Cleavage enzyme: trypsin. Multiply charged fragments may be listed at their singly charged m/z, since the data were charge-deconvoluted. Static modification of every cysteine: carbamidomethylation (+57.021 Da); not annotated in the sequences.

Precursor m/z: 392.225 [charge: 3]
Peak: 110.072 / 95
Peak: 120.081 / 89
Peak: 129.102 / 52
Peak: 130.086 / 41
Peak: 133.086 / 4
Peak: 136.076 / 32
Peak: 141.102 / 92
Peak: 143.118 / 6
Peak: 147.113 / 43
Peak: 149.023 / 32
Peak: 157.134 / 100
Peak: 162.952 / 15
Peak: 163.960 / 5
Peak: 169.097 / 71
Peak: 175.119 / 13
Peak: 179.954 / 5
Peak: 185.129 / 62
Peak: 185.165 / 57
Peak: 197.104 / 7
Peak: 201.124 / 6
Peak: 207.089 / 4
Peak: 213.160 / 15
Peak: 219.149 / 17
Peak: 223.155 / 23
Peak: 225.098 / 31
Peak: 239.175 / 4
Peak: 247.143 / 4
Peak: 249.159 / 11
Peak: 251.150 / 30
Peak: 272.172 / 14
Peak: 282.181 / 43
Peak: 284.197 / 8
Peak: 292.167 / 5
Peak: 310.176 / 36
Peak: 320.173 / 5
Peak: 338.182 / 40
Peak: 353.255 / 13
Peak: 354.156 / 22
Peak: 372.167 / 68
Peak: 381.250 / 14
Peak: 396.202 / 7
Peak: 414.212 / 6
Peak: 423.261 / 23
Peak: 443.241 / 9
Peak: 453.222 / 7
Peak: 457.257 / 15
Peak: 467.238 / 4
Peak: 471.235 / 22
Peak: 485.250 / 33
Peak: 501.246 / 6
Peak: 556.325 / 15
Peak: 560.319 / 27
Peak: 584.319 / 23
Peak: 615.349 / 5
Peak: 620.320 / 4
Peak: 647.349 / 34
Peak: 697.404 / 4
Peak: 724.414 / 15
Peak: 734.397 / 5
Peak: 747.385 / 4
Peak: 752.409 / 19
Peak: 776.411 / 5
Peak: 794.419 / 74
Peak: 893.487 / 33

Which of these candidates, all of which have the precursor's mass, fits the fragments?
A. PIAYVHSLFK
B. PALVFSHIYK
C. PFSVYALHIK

PALVFSHIYK, listed as B. Looking at matched b and y ions, we get 3 for A, 12 for B and 1 for C.

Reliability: 0.99
Marked peaks: immonium H 110.072; immonium F 120.081; y1-H2O+ 129.102; y1-NH3+ 130.086; immonium Y 136.076; a2+ 141.102; y1+ 147.113; internal AL-CO 157.134; b2+ 169.097; internal AL 185.129; internal LV-CO 185.165; internal SH-CO 197.104; internal SH-H2O 207.089; internal LV 213.160; internal VF-CO 219.149; internal HI-CO 223.155; internal SH 225.098; internal VF 247.143; internal HI 251.150; b3+ 282.181; internal ALV 284.197; y2-H2O+ 292.167; y2+ 310.176; internal SHI-H2O 320.173; internal SHI 338.182; a4+ 353.255; internal FSH-H2O 354.156; internal FSH 372.167; b4+ 381.250; internal HIY 414.212; y3+ 423.261; internal VFSH 471.235; internal FSHI 485.250; internal SHIY 501.246; y4+ 560.319; b6+ 615.349; y5+ 647.349; a7+ 724.414; b7-H2O+ 734.397; b7+ 752.409; y6-H2O+ 776.411; y6+ 794.419; y7+ 893.487